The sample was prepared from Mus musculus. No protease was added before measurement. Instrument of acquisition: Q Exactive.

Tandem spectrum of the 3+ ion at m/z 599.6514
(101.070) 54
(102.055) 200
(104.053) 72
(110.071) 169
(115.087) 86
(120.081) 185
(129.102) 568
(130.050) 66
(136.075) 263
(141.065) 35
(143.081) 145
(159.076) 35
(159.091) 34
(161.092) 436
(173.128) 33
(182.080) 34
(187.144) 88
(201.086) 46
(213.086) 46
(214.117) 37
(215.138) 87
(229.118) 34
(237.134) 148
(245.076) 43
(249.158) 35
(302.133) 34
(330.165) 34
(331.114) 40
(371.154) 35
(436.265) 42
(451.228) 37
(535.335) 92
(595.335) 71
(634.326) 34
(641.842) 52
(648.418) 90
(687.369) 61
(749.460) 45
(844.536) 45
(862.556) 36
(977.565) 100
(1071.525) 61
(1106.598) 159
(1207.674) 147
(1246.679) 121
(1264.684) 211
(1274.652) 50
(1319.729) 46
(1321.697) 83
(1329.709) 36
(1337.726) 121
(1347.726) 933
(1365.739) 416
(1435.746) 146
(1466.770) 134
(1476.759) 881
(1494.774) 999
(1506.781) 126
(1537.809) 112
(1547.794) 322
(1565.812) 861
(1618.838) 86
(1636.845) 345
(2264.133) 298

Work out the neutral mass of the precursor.
1795.932 Da, the result of (m/z minus 1.00728) times 3.

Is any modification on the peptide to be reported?
Modifications to report: none.

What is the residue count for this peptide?
18 residues long.

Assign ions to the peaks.
161.092 y2 +AA
237.134 b2 +VH
436.265 b4 +KA
535.335 b5 +V
648.418 b6 +L
749.460 b7 +T
862.556 b8 +I
977.565 b9 +D
1207.674 b11 +ET
1264.684 b12 +G
1365.739 b13 +T
1494.774 b14 +E
1565.812 b15 +A
1636.845 b16 +A
143.081 y2-H2O
214.117 y3-H2O
844.536 b8-H2O
595.335 b11-H2O(2+)
1246.679 b12-H2O
1347.726 b13-H2O
1476.759 b14-H2O
1547.794 b15-H2O
1618.838 b16-H2O
1537.809 a15
141.065 TG-H2O internal
159.076 TG internal
187.144 LT-CO internal
201.086 EA internal
215.138 LT internal
229.118 ID internal
245.076 DE internal
302.133 TEA internal
330.165 TID internal
102.055 immonium E
110.071 immonium H

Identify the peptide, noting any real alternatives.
{"VHKAVLTIDETGTEAAAA": "99%"}

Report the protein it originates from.
Alpha-1-antitrypsin 1-2 (Serpina1b, P22599), residues 352 to 369; it is shared, with other genes numbering 2.

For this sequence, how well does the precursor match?
m/z calculated: 599.6511. Resulting error: +0.4 ppm.

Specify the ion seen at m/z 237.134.
m/z 237.134: b2, the first 2 residues (VH), charge 1+.

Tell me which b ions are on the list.
b2, b4, b5, b6, b7, b8, b9, b11, b12, b13, b14, b15 and b16.